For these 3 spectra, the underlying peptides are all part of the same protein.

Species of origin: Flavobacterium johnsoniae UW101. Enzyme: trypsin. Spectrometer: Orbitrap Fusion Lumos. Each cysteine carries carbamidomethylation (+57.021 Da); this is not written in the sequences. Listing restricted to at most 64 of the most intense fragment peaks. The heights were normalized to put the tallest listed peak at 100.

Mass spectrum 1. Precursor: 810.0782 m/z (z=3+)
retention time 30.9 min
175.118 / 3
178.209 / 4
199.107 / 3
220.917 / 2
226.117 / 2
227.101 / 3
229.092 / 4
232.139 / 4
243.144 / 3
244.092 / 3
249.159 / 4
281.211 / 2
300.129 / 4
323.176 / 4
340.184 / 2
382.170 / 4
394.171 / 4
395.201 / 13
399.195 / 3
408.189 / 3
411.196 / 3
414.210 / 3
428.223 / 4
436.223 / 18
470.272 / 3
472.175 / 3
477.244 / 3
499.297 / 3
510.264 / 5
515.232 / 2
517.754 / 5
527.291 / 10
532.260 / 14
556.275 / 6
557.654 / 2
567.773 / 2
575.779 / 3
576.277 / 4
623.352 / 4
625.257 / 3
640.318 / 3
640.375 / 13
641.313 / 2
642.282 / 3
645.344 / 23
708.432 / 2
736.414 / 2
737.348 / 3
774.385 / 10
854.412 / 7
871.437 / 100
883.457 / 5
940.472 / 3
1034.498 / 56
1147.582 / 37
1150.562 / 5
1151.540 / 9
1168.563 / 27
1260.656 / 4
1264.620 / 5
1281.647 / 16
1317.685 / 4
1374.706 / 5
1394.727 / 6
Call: KNNAVIGGEGNGGIIYPELHYGR [0.99]
Fragment matches: 175.118: y1, 199.107: internal PE-28, 226.117: b2-17, 227.101: internal PE, 229.092: internal NN, 232.139: y2, 243.144: b2, 244.092: internal GGE, 300.129: internal NNA, 323.176: y5(2+), 340.184: internal PEL, 395.201: y3, 399.195: internal NNAV, 411.196: b4-17, 414.210: internal LHY, 428.223: b4, 436.223: y7(2+), 477.244: internal PELH, 499.297: a5, 510.264: b5-17, 515.232: y4-17, 517.754: y8(2+), 527.291: b5, 532.260: y4, 556.275: b12(2+), 575.779: b13-18(2+), 576.277: b13-17(2+), 623.352: b6-17, 640.375: b6, 645.344: y5, 774.385: y6, 854.412: y7-17, 871.437: y7, 883.457: b9, 940.472: b10, 1034.498: y8, 1147.582: y9, 1150.562: y22(2+), 1151.540: b13-17, 1168.563: b13, 1260.656: y10, 1264.620: b14-17, 1281.647: b14, 1317.685: y11, 1374.706: y12, 1394.727: b15

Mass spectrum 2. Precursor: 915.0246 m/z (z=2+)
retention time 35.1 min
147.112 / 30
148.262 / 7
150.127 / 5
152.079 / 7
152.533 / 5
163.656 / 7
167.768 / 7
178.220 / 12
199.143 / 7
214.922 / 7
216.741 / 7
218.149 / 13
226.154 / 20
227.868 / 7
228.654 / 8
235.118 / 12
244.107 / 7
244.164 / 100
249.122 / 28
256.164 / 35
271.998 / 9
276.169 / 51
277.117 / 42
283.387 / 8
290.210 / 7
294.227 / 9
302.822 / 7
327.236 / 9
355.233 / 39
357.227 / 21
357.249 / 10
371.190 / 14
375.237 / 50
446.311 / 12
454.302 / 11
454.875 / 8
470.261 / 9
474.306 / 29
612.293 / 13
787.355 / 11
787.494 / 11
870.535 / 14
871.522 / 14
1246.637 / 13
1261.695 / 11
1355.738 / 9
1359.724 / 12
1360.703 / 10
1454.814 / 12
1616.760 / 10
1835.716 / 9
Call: FKVVVDGVNSSGGIIIPK [0.99]
Fragment matches: 147.112: y1, 199.143: internal VV, 226.154: y2-18, 244.164: y2, 276.169: b2, 327.236: internal KVV, 357.227: b3-18, 357.249: y3, 371.190: internal VVDG, 375.237: b3, 446.311: a4, 474.306: b4, 871.522: y9, 1246.637: b13, 1355.738: y14, 1359.724: b14, 1454.814: y15

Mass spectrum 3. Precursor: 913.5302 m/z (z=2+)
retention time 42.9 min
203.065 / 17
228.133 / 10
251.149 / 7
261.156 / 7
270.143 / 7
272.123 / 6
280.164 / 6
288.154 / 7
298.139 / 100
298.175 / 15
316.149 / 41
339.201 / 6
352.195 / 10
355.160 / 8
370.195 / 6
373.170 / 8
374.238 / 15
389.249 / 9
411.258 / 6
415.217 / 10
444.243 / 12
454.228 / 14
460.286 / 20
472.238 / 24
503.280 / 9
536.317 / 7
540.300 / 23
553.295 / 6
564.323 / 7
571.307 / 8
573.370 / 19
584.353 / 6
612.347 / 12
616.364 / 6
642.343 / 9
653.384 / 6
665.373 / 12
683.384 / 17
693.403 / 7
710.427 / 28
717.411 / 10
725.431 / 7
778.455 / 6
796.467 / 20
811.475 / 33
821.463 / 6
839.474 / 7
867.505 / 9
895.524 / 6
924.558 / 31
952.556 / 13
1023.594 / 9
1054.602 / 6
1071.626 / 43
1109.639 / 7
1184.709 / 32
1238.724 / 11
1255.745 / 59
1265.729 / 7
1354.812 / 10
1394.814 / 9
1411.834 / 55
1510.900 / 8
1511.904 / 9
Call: DSLVGVALFLTHLANKK [0.90]
Fragment matches: 203.065: b2, 228.133: internal GVA, 251.149: internal HL, 288.154: a3, 298.139: b3-18, 316.149: b3, 352.195: internal LTH, 389.249: y3, 415.217: b4, 444.243: a5, 454.228: b5-18, 460.286: y4, 472.238: b5, 536.317: y9(2+), 553.295: b6-18, 571.307: b6, 573.370: y5, 642.343: b7, 693.403: y6-17, 710.427: y6, 811.475: y7, 924.558: y8, 1054.602: y9-17, 1071.626: y9, 1184.709: y10, 1238.724: y11-17, 1255.745: y11, 1354.812: y12, 1394.814: y13-17, 1411.834: y13, 1510.900: y14, 1511.904: y14 13C

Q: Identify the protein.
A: Phosphomannomutase (Fjoh_4504, A5FBA9).

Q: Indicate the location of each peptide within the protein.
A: FKVVVDGVNSSGGIIIPK (183-200), KNNAVIGGEGNGGIIYPELHYGR (324-346), DSLVGVALFLTHLANKK (347-363).

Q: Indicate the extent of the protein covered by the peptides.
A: 13%, that is 58 of 462 residues.